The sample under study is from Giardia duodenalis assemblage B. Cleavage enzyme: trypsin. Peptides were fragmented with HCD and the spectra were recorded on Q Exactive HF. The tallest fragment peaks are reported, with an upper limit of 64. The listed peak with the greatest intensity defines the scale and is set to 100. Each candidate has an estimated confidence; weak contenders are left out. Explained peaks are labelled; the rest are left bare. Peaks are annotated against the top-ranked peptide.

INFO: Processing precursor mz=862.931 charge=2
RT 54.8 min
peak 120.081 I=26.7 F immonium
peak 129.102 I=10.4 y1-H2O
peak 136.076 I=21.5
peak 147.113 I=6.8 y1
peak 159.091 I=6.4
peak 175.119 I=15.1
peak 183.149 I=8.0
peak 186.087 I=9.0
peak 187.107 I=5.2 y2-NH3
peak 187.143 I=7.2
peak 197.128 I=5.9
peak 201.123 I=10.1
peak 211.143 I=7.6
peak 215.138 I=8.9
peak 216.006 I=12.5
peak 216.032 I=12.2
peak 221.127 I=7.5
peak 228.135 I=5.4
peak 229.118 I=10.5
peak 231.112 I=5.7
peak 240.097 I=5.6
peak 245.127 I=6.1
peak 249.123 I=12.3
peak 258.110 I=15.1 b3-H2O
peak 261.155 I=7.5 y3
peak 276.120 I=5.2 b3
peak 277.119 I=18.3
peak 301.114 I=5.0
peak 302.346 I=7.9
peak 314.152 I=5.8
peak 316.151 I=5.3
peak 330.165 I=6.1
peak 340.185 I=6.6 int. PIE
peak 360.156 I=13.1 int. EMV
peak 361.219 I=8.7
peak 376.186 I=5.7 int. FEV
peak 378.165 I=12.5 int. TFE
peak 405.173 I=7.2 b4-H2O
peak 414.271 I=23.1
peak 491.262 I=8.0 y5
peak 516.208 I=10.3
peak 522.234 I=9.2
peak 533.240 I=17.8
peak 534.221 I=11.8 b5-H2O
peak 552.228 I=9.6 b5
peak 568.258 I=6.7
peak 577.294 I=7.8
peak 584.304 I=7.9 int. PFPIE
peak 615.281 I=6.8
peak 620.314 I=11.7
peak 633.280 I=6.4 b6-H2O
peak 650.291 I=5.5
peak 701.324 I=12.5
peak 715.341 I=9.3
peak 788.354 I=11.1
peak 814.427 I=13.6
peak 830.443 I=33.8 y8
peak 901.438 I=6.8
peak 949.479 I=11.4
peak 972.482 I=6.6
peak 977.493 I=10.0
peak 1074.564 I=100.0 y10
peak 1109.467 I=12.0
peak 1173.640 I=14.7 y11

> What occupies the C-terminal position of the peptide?
Lysine, i.e. K.

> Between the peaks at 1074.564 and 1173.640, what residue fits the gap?
It works out to 99.076, which fits valine (V) (residue mass 99.068).

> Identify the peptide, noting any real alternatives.
* SSTFEVPFPIEMVGGK | 0.99

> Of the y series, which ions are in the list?
y1, y3, y5, y8, y10 and y11.

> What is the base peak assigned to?
The annotation at m/z 1074.564 is y10, which stands for the last 10 residues (PFPIEMVGGK), charge 1+.